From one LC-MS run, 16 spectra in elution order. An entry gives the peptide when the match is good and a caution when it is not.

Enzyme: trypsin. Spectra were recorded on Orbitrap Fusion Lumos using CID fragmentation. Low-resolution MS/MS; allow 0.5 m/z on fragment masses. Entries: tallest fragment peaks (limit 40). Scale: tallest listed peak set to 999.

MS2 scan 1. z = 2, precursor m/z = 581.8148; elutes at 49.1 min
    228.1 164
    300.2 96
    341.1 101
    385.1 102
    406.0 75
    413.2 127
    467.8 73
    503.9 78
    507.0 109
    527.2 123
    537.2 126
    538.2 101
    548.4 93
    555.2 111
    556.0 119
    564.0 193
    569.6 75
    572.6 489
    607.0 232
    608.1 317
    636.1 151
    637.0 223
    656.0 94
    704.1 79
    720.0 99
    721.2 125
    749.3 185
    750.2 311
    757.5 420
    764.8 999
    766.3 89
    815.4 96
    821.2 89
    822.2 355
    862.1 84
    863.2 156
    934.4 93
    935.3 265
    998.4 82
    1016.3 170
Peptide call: LGEILETMQK picked at isotope +1
Posterior probability: 99%
Alternative assignments: none
Assigned peaks:
mz,ion
300.2,b3
385.1,a4
406.0,y3
413.2,b4
507.0,y4
572.6,p-H2O++
636.1,y5
749.3,y6
862.1,y7
998.4,b9-NH3

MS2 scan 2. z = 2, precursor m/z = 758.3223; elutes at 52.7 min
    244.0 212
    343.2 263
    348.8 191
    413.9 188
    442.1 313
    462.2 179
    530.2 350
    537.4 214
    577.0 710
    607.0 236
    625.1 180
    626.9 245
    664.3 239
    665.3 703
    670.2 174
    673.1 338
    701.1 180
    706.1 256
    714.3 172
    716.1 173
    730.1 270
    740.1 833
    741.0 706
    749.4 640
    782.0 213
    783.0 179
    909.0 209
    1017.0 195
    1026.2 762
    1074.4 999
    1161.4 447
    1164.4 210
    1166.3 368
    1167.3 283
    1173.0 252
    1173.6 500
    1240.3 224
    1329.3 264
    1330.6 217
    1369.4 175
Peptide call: WGVFNEYNN[Deamidated]DEK
Posterior probability: 40%
Alternative assignments: WGVFNEYN[Deamidated]NDEK [35%]; WGVFN[Deamidated]EYNNDEK [20%]
These differ only in where the modification sits.
Assigned peaks (best match):
mz,ion
244.0,b2
343.2,b3
462.2,a4
665.3,y11++
716.1,b6-NH3
749.4,p-H2O++
1026.2,y8
1173.6,y9
1240.3,b10
1329.3,y11
1369.4,b11

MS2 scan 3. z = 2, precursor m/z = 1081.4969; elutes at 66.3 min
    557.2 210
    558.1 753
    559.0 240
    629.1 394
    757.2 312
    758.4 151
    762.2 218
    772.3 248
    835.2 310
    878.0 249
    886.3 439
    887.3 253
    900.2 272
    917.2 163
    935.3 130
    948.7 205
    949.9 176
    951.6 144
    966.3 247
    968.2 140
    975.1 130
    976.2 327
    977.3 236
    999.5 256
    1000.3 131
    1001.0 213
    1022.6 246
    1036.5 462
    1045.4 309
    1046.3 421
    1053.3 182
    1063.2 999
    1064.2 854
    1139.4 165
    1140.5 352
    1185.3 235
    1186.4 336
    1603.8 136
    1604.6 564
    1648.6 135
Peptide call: AEAN[Deamidated]QADEFWLEQAPAQSR
Posterior probability: 20%
Alternative assignments: AEANQADEFWLEQAPAQSR picked at isotope +1 [15%]; AEANQ[Deamidated]ADEFWLEQAPAQSR [10%]; AEANQADEFWLEQ[Deamidated]APAQSR [5%]; something else [50%]
Assigned peaks (best match):
mz,ion
558.1,y5
559.0,y5 M+1
629.1,y6
757.2,y7
758.4,y7 M+1
886.3,y8
887.3,y8 M+1
999.5,y9
1046.3,y18++
1185.3,y10
1604.6,b14

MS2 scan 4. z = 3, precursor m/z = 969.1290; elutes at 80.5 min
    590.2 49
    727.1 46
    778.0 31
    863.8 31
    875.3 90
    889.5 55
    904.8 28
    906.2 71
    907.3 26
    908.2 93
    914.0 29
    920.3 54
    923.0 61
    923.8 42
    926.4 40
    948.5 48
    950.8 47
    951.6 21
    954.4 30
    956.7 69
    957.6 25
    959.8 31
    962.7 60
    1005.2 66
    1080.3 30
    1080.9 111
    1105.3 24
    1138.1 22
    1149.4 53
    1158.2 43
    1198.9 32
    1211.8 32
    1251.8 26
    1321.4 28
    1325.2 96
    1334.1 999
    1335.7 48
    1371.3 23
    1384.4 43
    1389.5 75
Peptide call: HTPFFDNYRPQFYFHTTDVTGSVK picked at isotope +1
Posterior probability: 90%
Alternative assignments: none
Assigned peaks:
mz,ion
1080.9,y18++
1138.1,y19++
1158.2,b18++
1211.8,y20++
1334.1,y22++
1384.4,y23++

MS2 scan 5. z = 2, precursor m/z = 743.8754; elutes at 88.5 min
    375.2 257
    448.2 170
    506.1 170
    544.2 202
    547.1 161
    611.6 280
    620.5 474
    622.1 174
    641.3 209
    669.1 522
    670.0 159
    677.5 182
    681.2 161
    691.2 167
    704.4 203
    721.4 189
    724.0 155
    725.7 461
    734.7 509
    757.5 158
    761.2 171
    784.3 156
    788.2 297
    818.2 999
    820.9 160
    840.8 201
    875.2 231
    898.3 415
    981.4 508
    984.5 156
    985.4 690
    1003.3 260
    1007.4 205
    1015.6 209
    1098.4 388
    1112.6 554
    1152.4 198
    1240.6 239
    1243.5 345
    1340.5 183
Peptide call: FVQMYGDVVLGMK
Posterior probability: 99%
Alternative assignments: none
Assigned peaks:
mz,ion
375.2,b3
448.2,y4
506.1,b4
547.1,y5
620.5,y11++
641.3,a5
669.1,b5
670.0,b5 M+1
734.7,p-H2O++
761.2,y7
818.2,y8
981.4,y9
1112.6,y10
1152.4,b10
1240.6,y11
1340.5,b12

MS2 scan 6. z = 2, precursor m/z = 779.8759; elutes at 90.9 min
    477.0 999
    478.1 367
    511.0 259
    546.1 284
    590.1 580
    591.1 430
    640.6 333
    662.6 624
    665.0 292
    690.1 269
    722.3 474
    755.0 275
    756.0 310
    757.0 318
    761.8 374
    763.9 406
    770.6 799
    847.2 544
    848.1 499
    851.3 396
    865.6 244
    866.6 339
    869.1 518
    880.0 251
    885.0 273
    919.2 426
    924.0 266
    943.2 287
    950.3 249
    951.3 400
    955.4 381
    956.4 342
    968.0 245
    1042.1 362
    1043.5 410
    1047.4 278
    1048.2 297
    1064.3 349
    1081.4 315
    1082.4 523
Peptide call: FTFDEAASVISQDK picked at isotope +1
Posterior probability: 65%
Alternative assignments: something else [35%]
Assigned peaks:
mz,ion
477.0,y4
478.1,y4 M+1
511.0,b4
590.1,y5
847.2,y8
869.1,b8
950.3,b9-H2O
968.0,b9
1047.4,y10
1081.4,b10

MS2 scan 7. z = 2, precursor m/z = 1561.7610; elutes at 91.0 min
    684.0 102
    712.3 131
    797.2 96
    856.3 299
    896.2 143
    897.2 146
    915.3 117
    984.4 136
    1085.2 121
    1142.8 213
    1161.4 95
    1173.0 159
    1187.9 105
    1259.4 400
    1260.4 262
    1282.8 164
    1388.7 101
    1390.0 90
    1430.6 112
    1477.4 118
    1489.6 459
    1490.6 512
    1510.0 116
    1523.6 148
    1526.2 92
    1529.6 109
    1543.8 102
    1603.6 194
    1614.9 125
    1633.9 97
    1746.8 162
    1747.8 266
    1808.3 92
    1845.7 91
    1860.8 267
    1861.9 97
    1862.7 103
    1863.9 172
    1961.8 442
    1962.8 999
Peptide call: ELTENDLVFVTNGSITESSTQGSPTQAAPK picked at isotope +1
Posterior probability: 80%
Alternative assignments: ELTENDLVFVTN[Deamidated]GSITESSTQGSPTQAAPK [5%]; something else [15%]
Either deamidation, or the instrument picked a heavier isotope.
Assigned peaks (best match):
mz,ion
684.0,b6-H2O
712.3,y7
797.2,b7-H2O
856.3,y9
896.2,b8-H2O
897.2,b8-NH3
984.4,y10
1259.4,y13
1260.4,y13 M+1
1388.7,y14
1489.6,y15
1490.6,y15 M+1
1746.8,y18
1845.7,b17-NH3
1860.8,y19
1861.9,y19 M+1
1961.8,y20

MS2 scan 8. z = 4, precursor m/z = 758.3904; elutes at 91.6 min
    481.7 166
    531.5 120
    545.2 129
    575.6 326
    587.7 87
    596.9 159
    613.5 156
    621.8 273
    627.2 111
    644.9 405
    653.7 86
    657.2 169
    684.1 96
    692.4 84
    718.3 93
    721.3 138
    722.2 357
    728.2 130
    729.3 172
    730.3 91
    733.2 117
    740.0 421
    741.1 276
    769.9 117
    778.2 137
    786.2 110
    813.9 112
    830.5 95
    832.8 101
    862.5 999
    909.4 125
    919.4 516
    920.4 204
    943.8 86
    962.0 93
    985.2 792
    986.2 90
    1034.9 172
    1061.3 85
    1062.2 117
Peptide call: ARTYILDEVMNPAIAEPRPEVGEYAPK picked at isotope +1
Posterior probability: 90%
Alternative assignments: none
Assigned peaks:
mz,ion
481.7,b8++ or y13+++
531.5,b9++
575.6,y16+++
596.9,b10++
657.2,y18+++
718.3,b6
722.2,y13++
733.2,y20+++
813.9,y15++
862.5,y16++
919.4,y17++
985.2,y18++
1034.9,y19++

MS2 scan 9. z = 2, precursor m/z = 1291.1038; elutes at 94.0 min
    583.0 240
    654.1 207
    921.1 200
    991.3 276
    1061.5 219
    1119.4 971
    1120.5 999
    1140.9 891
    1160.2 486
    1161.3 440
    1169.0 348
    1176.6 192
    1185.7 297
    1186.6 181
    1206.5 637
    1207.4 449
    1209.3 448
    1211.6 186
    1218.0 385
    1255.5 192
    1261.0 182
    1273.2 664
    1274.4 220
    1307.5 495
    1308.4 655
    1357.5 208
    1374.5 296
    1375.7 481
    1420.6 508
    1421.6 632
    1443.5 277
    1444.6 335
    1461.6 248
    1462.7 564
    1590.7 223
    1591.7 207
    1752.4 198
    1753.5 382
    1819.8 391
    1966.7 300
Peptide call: YHGEQFC[Nethylmaleimide]GLLTSPTGPLAAC[Nethylmaleimide]HK picked at isotope +1
Posterior probability: 98%
Alternative assignments: none
Assigned peaks:
mz,ion
583.0,y4
654.1,y5
1119.4,y10
1140.9,y20++
1160.2,b9
1161.3,b9 M+1
1206.5,y11
1207.4,y11 M+1
1209.3,y21++
1255.5,b10-H2O
1307.5,y12
1357.5,b11-NH3
1374.5,b11
1420.6,y13
1443.5,b12-H2O
1461.6,b12
1590.7,y15
1591.7,y15 M+1

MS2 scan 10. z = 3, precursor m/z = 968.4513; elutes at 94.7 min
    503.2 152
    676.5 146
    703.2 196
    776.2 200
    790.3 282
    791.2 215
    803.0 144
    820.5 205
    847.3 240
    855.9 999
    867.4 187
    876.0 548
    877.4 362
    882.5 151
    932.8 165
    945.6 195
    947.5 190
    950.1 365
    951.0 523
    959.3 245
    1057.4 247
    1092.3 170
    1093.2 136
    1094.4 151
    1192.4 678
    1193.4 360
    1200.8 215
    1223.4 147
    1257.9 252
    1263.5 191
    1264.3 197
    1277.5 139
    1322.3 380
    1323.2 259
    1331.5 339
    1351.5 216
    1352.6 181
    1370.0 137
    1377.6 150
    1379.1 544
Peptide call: LQAWVMHDIEGASSNAC[Nethylmaleimide]SSSSLNELK picked at isotope +1
Posterior probability: 99%
Alternative assignments: none
Assigned peaks:
mz,ion
503.2,y4
676.5,b12++
703.2,y6
776.2,y14++
790.3,y7
803.0,y15-H2O++
820.5,b15++
855.9,b16++
877.4,y8
1057.4,b19++
1094.4,b9
1192.4,y10
1193.4,y10 M+1
1200.8,b22++
1223.4,b10
1257.9,b23++
1263.5,y11
1322.3,b24++
1331.5,y24++
1351.5,b12
1352.6,b12 M+1
1377.6,y12
1379.1,b25++

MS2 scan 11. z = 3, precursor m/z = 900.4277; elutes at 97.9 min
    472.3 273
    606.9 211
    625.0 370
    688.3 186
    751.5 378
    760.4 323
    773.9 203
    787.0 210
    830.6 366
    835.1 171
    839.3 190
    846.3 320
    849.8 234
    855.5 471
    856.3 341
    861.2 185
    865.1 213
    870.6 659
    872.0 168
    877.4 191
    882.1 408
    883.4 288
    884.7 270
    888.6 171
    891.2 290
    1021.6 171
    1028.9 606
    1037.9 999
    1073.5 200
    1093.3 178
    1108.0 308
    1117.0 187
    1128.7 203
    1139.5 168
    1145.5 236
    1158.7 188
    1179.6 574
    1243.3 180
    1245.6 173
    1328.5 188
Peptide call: C[Nethylmaleimide]HTSAPMWLSGSHPILGDGIVSHTA
Posterior probability: 90%
Alternative assignments: none
Assigned peaks:
mz,ion
625.0,b5
830.6,y17++
835.1,b7-H2O
870.6,b24+++
1037.9,y20++
1073.5,y21++
1093.3,b20++
1117.0,y22++
1158.7,y23-H2O++
1179.6,y12

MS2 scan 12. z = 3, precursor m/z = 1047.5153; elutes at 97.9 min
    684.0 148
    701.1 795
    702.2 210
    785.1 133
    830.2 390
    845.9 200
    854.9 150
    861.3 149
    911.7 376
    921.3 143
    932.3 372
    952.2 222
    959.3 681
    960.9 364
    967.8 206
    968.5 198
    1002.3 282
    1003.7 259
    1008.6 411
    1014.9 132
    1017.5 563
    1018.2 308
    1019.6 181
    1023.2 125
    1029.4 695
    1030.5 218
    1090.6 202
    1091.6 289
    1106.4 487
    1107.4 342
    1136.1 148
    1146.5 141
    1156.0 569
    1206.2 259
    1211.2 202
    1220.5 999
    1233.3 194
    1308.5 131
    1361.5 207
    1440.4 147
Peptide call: LISEGTYGSGHINDTYLLVFEEPGQGTNK picked at isotope +1
Posterior probability: 90%
Alternative assignments: none
Assigned peaks:
mz,ion
701.1,y7
702.2,y7 M+1
830.2,y8
845.9,b16-H2O++
854.9,b16++
911.7,b17++
959.3,y9
967.8,b18++
1017.5,b19++
1019.6,y18++
1106.4,y10
1107.4,y10 M+1
1146.5,b21-H2O++
1156.0,b21++
1220.5,b22++
1361.5,b25++
1440.4,b27++

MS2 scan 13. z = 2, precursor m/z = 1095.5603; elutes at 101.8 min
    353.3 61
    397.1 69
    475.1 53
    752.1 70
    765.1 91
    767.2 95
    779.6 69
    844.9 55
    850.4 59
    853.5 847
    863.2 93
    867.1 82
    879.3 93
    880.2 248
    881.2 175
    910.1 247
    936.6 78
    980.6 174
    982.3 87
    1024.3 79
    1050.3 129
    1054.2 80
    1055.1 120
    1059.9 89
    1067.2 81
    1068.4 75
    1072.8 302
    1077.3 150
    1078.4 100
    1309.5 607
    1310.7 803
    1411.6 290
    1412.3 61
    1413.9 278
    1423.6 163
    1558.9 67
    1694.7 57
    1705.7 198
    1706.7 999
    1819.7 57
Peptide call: EQILPGEIPEGFNPTASYVK picked at isotope +1
Posterior probability: 90%
Alternative assignments: none
Assigned peaks:
mz,ion
765.1,y7
767.2,b7
853.5,y16++
879.3,y8
880.2,b8
881.2,b8 M+1
910.1,y17++
1309.5,y12
1310.7,b12
1705.7,y16

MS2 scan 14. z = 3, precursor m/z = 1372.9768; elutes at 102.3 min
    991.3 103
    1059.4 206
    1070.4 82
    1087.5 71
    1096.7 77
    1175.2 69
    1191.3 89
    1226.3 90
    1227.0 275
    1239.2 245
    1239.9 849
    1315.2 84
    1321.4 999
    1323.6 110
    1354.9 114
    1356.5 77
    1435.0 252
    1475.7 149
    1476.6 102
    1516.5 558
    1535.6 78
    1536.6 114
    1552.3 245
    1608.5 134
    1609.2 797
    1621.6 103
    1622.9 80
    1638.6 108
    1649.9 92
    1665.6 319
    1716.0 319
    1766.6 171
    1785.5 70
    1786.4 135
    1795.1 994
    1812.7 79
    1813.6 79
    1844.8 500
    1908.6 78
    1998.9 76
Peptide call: ASAAQVGTTLNAYN[Deamidated]IYPTYSLDTSYGSHVTMYEPSSQK
Posterior probability: 35%
Alternative assignments: ASAAQVGTTLNAYNIYPTYSLDTSYGSHVTMYEPSSQ[Deamidated]K [30%]; ASAAQVGTTLNAYNIYPTYSLDTSYGSHVTMYEPSSQK picked at isotope +1 [20%]; something else [15%]
Either deamidation, or the instrument picked a heavier isotope.
Assigned peaks (best match):
mz,ion
1059.4,y19++
1070.4,y9
1191.3,y21++
1239.9,y22++
1321.4,y23++
1435.0,y25++
1516.5,y26++
1552.3,y27++
1609.2,y28++
1622.9,b16-NH3
1665.6,y29++
1716.0,y30++
1766.6,y31++
1786.4,b33++ or y32-H2O++
1795.1,y32++
1844.8,y33++

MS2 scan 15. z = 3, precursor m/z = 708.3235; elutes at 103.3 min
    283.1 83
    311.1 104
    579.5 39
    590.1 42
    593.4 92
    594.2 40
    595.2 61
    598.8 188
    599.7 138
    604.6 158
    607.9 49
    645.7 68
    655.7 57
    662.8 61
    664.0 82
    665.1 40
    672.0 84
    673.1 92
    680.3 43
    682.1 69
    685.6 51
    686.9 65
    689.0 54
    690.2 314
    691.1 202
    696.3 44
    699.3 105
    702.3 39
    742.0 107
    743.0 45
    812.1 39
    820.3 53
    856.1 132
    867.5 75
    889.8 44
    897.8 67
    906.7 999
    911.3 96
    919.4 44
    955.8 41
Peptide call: YFTC[Nethylmaleimide]ATLPSYPYFHMR picked at isotope +1
Posterior probability: 75%
Alternative assignments: something else [25%]
Assigned peaks:
mz,ion
283.1,a2
311.1,b2
604.6,y14+++
655.7,y10++
685.6,b11++
742.0,y12++
812.1,b6
856.1,y13++
906.7,y14++

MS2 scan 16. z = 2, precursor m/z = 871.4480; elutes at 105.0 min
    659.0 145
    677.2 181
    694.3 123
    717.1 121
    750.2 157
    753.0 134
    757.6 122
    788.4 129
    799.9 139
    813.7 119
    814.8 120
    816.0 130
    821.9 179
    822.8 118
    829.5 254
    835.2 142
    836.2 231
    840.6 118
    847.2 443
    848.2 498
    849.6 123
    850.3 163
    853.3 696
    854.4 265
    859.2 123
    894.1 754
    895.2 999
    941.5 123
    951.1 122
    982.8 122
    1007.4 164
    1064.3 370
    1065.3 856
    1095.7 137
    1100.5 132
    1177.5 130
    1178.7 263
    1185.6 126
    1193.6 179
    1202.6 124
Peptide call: IETGYLGIPQLYDMK picked at isotope +1
Posterior probability: 99%
Alternative assignments: none
Assigned peaks:
mz,ion
659.0,b6-H2O
677.2,b6
847.2,b8
894.1,y7
1007.4,y8
1064.3,y9
1177.5,y10
1185.6,b11